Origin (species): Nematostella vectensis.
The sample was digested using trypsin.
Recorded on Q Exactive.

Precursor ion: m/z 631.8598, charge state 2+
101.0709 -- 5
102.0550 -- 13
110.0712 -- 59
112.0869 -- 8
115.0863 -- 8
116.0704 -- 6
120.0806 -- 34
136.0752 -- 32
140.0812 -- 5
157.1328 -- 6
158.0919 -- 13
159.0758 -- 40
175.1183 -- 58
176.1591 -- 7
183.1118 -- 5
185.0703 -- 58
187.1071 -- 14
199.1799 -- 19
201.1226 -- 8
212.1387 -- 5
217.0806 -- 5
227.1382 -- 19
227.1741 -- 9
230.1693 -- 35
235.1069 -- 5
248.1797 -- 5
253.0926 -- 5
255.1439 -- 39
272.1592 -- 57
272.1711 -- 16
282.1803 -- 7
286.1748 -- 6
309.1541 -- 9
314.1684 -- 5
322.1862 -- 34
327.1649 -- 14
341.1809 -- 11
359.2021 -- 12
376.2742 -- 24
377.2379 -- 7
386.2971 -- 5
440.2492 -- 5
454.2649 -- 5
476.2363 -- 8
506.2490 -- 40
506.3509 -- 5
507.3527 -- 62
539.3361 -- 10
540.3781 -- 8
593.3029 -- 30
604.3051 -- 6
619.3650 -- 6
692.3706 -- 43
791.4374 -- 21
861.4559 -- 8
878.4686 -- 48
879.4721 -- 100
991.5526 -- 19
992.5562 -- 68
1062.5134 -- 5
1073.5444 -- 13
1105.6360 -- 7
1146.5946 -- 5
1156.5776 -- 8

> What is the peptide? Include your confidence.
  SAILSVVSFSPR, very strong

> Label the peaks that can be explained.
- 175.1183: y_1+
- 272.1711: y_2+
- 359.2021: y_3+
- 593.3029: y_5+
- 692.3706: y_6+
- 791.4374: y_7+
- 878.4686: y_8+
- 159.0758: b_2+
- 272.1592: b_3+
- 158.0919: y_1-NH3+
- 255.1439: y_2-NH3+
- 454.2649: b_5-H2O+
- 286.1748: int SVV
- 112.0869: immonium R-NH3
- 120.0806: immonium F

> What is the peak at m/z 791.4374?
What appears at m/z 791.4374 is y_7+, namely the last 7 residues (VVSFSPR), charge 1+.

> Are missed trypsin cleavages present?
None were missed.

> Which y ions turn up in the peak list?
y1, y2, y3, y5, y6, y7 and y8.